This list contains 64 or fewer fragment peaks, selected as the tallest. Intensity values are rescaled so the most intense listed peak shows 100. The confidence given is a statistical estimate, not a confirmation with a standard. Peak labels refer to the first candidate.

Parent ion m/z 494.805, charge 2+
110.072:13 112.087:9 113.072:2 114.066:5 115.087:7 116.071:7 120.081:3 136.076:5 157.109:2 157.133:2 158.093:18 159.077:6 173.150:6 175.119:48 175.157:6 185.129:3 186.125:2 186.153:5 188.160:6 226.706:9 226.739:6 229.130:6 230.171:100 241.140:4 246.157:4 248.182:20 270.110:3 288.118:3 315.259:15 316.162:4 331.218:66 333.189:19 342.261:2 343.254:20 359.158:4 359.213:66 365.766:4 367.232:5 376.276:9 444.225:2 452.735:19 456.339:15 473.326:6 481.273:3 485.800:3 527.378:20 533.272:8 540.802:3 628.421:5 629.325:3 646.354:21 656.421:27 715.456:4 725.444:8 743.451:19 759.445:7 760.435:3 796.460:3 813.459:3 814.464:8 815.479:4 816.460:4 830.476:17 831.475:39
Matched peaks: 175.119 -> y_1+, 246.157 -> y_2+, 333.189 -> y_3+, 533.272 -> y_5+, 646.354 -> y_6+, 343.254 -> b_1+, 456.339 -> b_2+, 527.378 -> b_3+, 656.421 -> b_4+, 743.451 -> b_5+, 157.109 -> y_1-H2O+, 158.093 -> y_1-NH3+, 229.130 -> y_2-NH3+, 316.162 -> y_3-NH3+, 444.225 -> y_4-H2O+, 629.325 -> y_6-NH3+, 725.444 -> b_5-H2O+, 315.259 -> a_1+, 628.421 -> a_4+, 715.456 -> a_5+, 485.800 -> prec-H2O++, 270.110 -> internal AES-H2O, 288.118 -> internal AES, 359.158 -> internal AESA, 112.087 -> imm R-NH3, 230.171 -> whole tag
Proposed sequence: [TMT6plex]-ILAESAR
Est. probability: 0.60
Other contenders: [TMT6plex]-LLAESAR [0.30]
Precursor neutral mass: 987.595 Da

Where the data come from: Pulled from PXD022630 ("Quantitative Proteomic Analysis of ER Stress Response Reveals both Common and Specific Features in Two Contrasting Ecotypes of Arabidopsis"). Organism of origin: Arabidopsis thaliana. The study compares the proteome response to endoplasmic reticulum stress, induced by tunicamycin, in seedlings of two Arabidopsis ecotypes (Col and Ler) differing in stress sensitivity, with a bzip28 bzip60 double mutant in the Col background as a further control. Untreated and treated seedlings were analysed in three biological replicates using TMT isobaric labelling, so each run holds a mix of conditions. Conditions of this sample: material: whole seedlings. Cleavage enzyme: trypsin. Run on Q Exactive, fragmented with HCD.